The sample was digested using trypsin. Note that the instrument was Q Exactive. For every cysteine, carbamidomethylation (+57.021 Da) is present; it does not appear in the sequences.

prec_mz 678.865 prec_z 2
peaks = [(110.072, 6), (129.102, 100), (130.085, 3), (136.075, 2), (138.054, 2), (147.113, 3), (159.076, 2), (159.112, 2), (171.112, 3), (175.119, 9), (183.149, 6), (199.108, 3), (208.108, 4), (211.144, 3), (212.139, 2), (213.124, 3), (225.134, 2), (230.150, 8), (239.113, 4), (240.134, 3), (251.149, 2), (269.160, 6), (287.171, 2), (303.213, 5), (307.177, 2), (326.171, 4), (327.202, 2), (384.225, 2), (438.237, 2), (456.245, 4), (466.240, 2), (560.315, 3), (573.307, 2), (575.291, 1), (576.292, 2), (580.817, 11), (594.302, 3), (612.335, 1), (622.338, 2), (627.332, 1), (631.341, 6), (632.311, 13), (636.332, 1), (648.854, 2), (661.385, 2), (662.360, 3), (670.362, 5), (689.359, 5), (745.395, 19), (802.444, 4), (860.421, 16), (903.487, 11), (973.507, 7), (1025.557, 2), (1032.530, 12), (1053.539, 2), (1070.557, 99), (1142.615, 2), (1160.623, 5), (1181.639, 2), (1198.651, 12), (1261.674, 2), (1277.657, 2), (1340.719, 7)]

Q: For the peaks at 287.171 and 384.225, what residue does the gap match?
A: The difference is 97.054, which corresponds to proline (P), residue mass 97.053.

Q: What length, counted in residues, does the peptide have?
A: Residues: 13.

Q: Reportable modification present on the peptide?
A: None.

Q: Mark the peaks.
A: b2+ 159.076, int. LG 171.112, y1+ 175.119, int. PI-CO 183.149, int. PI 211.144, int. TK-H2O 212.139, int. TK 230.150, b3-H2O+ 269.160, b3+ 287.171, int. PID 326.171, int. TKP 327.202, b4+ 384.225, y5+ 575.291, b6+ 612.335, y6+ 632.311, y7+ 745.395, y8+ 860.421, y9+ 973.507, y10-NH3+ 1053.539, y10+ 1070.557, y11+ 1198.651

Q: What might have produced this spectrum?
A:
1. GTKPIDLGNGQTR | very strong, 99%

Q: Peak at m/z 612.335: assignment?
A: Ion b6+ is the peak at m/z 612.335: the first 6 residues (GTKPID), charge 1+.

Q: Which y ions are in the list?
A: y1, y5, y6, y7, y8, y9, y10 and y11.